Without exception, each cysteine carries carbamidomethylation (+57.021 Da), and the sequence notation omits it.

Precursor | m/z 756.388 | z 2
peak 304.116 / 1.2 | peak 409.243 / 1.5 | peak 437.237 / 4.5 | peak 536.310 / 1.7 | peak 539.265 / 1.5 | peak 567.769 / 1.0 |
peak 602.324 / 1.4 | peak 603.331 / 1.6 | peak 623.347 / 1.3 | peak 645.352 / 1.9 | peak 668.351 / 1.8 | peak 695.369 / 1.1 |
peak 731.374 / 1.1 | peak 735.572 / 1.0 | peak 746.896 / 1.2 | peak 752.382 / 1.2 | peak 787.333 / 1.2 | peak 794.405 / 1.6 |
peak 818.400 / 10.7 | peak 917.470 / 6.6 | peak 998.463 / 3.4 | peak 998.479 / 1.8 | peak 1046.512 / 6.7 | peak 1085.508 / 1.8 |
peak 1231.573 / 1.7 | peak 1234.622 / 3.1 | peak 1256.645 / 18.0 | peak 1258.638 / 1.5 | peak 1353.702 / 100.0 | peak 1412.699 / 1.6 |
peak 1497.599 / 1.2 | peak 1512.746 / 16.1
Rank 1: ASPPLEVSEEQVAR
Reliability: near certain
Chemical formula: C64H106N18O24
Intensity explained: 75%
Backbone bonds with an ion: 7 of 13
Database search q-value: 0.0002
Protein's organism: Mus musculus
Peaks accounted for: {"1353.702": "y12+", "1256.645": "y11+", "818.400": "y7+", "1046.512": "y9+", "917.470": "y8+", "437.237": "internal-PPLE", "668.351": "y12-H2O++", "536.310": "internal-PPLEV", "602.324": "y5+", "731.374": "y6+"}

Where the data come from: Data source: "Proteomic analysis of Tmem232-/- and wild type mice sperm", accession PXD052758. Sample from Mus musculus. Conditions of this sample: material: sperm from caudal epididymis; time: 8 weeks old; multiplexed genotypes: Tmem232 knockout and wild type. Digested with trypsin. Spectra were acquired on timsTOF Pro. Processing: isotope clusters collapsed and converted to charge 1; other peaks left as measured.